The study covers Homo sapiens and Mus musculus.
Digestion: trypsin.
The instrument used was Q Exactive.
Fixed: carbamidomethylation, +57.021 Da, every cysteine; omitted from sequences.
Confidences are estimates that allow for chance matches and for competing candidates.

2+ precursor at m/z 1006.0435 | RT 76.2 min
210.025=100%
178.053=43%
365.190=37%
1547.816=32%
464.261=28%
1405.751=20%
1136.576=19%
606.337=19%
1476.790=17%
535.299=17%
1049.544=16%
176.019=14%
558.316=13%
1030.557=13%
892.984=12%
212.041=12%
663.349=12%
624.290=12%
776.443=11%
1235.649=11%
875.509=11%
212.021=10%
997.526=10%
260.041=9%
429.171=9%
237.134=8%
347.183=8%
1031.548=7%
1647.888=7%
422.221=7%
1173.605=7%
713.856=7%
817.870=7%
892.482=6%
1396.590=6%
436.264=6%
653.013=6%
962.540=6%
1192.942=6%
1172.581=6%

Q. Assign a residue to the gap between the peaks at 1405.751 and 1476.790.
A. A difference of 71.039 is observed; it matches alanine (A), residue mass 71.037.

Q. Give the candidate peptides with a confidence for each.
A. LNHVAAGLVSPSLKSDTSSK [0.99]

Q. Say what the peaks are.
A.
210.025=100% n/a
178.053=43% n/a
365.190=37% b3
1547.816=32% y16
464.261=28% b4
1405.751=20% y14
1136.576=19% y11
606.337=19% b6
1476.790=17% y15
535.299=17% b5
1049.544=16% y10
176.019=14% n/a
558.316=13% n/a
1030.557=13% n/a
892.984=12% y18++ M+1
212.041=12% n/a
663.349=12% b7
624.290=12% y6
776.443=11% b8
1235.649=11% y12
875.509=11% b9
212.021=10% n/a
997.526=10% precursor-NH3++
260.041=9% n/a
429.171=9% n/a
237.134=8% internal-HV
347.183=8% b3-H2O
1031.548=7% y10-H2O
1647.888=7% n/a
422.221=7% y4
1173.605=7% n/a
713.856=7% n/a
817.870=7% n/a
892.482=6% y18++
1396.590=6% n/a
436.264=6% a4
653.013=6% n/a
962.540=6% b10
1192.942=6% n/a
1172.581=6% n/a

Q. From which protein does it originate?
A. Serine/arginine-rich splicing factor 11 (SRSF11, Q05519, Homo sapiens), residues 198 to 217; it is shared, with other genes numbering 1.